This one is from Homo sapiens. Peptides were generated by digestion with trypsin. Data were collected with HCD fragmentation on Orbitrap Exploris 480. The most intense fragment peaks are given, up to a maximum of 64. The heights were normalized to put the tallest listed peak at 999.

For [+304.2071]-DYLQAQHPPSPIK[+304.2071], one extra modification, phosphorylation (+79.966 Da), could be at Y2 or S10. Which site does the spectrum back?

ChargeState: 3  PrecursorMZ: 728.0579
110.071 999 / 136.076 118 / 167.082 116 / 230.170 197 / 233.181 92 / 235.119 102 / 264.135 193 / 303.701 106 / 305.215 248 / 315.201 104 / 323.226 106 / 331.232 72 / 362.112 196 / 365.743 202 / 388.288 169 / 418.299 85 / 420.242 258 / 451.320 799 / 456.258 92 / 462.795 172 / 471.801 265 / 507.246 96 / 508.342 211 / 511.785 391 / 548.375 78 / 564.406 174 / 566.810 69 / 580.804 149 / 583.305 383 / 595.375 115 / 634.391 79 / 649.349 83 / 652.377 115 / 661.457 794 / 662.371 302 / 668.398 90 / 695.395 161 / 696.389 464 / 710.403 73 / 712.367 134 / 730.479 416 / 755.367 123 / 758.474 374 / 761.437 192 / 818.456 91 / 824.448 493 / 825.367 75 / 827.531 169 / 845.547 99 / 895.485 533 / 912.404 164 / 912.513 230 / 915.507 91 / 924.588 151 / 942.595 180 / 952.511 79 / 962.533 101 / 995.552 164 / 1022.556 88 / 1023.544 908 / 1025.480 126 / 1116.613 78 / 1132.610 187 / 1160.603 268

The ion evidence from b4 at 824.448, b5 at 895.485 and b6 at 1023.544 matches a modified S10 and not a modification on Y2. Result: site S10, [+304.2071]-DYLQAQHPPS[+79.9663]PIK[+304.2071].

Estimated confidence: firm
Ions assigned:
- 110.071: imm(H)
- 136.076: imm(Y)
- 235.119: internal-HP
- 305.215: tag ion
- 331.232: y3 2+
- 362.112: internal-PPS[+79.9663]
- 365.743: y4-H3PO4 2+
- 420.242: b1
- 451.320: y1
- 462.795: y6-H3PO4 2+
- 511.785: y6 2+
- 564.406: y2
- 580.804: b7 2+
- 583.305: b2
- 661.457: y3
- 668.398: a3
- 695.395: prec-H3PO4 3+
- 696.389: b3
- 712.367: b10-H3PO4 2+
- 730.479: y4-H3PO4
- 824.448: b4
- 827.531: y5-H3PO4
- 895.485: b5
- 924.588: y6-H3PO4
- 995.552: a6
- 1022.556: y6
- 1023.544: b6
- 1132.610: a7
- 1160.603: b7